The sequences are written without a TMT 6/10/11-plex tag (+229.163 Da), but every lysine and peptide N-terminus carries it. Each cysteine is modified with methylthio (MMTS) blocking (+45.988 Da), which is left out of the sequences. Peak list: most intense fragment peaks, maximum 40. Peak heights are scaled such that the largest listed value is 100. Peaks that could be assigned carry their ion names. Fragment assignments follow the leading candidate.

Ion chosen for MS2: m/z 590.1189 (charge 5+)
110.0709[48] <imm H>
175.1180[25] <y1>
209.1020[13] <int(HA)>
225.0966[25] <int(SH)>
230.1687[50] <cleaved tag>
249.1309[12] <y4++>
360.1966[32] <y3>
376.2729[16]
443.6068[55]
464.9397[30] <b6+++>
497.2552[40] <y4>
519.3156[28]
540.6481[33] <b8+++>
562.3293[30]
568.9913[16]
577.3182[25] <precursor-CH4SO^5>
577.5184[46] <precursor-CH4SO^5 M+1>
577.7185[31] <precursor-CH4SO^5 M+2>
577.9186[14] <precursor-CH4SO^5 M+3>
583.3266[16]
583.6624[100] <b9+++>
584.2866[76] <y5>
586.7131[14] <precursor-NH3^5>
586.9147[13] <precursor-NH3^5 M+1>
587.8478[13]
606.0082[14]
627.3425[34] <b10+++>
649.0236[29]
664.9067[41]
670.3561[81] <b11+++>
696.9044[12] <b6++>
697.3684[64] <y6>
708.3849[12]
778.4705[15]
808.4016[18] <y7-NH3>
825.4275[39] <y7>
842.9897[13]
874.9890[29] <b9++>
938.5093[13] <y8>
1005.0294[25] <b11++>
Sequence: KKM(ox)EGDLNEMEIQLSHANR 0.99
Mods: oxidation on M3
Formula: C116[13C]12H215N32[15N]3O39S2
Matched intensity: 76%
Cleavages seen: 11 of 18
Observed mass: 2945.558 Da
Residues whose order the peaks leave open: K1-D6, L7-N8, A17-N18

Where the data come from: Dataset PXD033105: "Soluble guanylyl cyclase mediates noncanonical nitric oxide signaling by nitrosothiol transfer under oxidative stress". The study's record names Mus musculus and Rattus norvegicus. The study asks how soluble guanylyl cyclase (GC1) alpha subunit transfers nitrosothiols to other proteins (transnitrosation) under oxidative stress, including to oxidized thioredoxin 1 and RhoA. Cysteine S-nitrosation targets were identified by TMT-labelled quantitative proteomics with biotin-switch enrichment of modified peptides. Protease for the digest: trypsin. Spectra from Q Exactive HF.